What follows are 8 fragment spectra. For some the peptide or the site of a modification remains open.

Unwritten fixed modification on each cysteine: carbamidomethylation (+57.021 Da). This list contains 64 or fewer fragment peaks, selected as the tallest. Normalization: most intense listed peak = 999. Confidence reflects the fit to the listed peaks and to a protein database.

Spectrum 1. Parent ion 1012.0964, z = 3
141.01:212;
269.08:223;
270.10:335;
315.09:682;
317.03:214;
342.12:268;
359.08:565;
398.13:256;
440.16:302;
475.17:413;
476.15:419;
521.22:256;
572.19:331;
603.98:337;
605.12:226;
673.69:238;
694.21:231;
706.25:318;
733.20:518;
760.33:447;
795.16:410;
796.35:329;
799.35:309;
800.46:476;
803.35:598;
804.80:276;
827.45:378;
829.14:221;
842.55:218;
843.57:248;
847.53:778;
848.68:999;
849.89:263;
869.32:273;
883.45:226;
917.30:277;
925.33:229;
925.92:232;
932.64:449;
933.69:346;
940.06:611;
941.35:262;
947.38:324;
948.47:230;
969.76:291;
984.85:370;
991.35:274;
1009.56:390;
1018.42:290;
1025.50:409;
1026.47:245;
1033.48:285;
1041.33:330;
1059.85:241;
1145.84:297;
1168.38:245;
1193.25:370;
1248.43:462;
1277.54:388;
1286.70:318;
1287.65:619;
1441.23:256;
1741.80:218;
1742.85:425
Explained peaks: -
Likeliest peptide: unknown

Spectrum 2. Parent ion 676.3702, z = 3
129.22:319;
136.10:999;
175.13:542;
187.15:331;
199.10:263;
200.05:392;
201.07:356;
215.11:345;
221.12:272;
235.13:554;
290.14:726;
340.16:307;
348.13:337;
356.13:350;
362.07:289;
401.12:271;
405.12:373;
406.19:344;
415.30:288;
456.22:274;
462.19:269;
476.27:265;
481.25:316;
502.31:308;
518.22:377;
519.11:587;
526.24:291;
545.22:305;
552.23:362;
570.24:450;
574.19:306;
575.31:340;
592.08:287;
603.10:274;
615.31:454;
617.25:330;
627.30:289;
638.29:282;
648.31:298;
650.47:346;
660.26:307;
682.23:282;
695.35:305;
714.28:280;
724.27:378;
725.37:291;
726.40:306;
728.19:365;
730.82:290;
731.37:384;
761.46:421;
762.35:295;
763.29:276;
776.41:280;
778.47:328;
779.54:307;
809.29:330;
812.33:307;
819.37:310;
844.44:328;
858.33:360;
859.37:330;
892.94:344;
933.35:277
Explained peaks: -
Likeliest peptide: none found

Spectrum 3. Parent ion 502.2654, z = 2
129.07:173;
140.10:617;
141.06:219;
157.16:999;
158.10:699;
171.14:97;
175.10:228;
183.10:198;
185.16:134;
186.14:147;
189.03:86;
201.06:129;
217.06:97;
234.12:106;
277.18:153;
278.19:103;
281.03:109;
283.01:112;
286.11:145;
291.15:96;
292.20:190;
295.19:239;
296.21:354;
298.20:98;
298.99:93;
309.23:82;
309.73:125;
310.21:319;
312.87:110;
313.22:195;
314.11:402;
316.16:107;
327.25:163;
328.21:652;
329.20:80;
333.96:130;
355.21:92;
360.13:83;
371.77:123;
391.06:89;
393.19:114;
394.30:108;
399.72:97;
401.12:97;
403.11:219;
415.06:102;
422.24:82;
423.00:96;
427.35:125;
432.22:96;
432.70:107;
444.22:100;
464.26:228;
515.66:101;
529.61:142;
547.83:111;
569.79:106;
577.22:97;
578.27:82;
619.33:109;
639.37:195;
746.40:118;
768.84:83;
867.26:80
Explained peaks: -
Likeliest peptide: unassigned

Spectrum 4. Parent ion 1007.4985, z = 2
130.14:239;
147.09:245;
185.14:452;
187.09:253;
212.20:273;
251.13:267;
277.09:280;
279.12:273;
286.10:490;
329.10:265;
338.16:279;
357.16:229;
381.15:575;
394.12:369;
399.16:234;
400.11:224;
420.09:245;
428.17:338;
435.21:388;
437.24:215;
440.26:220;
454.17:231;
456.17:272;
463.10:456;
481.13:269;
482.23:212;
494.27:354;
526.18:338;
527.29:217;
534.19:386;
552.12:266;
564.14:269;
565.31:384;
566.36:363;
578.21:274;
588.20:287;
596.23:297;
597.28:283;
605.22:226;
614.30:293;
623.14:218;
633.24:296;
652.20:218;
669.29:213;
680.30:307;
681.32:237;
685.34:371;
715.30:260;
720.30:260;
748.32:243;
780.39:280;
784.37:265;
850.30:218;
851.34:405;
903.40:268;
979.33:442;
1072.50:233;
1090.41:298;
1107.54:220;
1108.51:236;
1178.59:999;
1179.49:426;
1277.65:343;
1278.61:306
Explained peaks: -
Likeliest peptide: unidentified

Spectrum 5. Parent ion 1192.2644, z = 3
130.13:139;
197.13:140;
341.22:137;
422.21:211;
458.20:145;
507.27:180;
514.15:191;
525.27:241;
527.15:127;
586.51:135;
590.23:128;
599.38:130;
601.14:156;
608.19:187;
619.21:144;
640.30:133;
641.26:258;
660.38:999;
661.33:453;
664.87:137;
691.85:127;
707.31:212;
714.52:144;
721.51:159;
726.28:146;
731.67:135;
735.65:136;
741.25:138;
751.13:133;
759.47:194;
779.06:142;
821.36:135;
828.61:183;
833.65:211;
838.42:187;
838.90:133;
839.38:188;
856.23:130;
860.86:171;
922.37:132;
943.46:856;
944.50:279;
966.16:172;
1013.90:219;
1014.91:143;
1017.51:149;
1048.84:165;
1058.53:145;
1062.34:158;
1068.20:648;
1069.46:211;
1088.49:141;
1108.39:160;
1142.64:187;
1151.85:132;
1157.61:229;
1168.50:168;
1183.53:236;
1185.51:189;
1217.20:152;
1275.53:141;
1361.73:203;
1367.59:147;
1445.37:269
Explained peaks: -
Likeliest peptide: unassigned

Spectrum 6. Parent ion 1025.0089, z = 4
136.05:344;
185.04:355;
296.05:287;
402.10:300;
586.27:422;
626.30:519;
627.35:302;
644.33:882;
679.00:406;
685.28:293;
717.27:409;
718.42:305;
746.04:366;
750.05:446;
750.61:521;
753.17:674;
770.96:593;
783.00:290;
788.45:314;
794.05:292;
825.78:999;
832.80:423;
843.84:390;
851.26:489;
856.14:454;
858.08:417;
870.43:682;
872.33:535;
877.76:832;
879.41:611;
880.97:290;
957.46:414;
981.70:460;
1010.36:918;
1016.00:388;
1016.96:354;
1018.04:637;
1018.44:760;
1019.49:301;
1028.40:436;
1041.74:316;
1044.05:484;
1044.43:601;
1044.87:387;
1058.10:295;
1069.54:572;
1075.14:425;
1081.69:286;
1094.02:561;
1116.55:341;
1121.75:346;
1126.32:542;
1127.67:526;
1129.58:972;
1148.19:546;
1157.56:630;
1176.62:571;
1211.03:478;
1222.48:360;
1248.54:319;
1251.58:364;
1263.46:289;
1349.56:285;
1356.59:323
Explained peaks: -
Likeliest peptide: unassigned

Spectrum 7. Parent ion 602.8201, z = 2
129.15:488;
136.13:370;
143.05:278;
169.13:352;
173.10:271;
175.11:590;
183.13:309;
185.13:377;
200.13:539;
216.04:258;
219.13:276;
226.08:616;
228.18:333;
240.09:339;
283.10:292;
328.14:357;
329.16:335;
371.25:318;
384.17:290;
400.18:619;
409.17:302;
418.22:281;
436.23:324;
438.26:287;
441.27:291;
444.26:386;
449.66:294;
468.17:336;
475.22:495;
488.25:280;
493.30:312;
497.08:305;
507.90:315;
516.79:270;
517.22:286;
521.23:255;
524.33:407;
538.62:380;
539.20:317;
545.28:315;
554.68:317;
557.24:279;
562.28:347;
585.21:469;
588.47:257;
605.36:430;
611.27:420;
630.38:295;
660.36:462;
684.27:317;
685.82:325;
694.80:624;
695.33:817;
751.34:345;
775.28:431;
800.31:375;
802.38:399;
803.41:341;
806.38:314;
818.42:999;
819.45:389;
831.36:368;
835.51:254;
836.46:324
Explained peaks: -
Likeliest peptide: unassigned

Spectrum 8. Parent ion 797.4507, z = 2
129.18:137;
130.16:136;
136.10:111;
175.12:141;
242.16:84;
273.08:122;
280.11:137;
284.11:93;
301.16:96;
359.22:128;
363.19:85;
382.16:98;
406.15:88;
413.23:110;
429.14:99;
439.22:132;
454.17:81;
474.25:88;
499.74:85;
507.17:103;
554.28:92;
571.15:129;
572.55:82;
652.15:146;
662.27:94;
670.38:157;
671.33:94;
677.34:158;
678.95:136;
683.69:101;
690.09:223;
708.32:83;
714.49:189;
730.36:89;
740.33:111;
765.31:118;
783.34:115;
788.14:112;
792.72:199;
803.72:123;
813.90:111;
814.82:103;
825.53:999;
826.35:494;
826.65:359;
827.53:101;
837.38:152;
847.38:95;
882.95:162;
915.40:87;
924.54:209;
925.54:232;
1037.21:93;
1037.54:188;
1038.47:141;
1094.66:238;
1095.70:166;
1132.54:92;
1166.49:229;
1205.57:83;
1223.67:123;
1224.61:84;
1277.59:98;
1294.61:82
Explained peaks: -
Likeliest peptide: unassigned

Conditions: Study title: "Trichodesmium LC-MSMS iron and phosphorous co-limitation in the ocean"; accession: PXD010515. Organism of origin: Trichodesmium erythraeum IMS101. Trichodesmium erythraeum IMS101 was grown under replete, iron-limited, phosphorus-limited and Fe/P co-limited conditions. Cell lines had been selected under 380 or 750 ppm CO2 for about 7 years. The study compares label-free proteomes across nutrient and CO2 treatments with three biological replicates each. The sample: strain: IMS101. The enzyme used for digestion was trypsin. The instrument in this experiment was Orbitrap Fusion. Fragment tolerance: 0.5 m/z.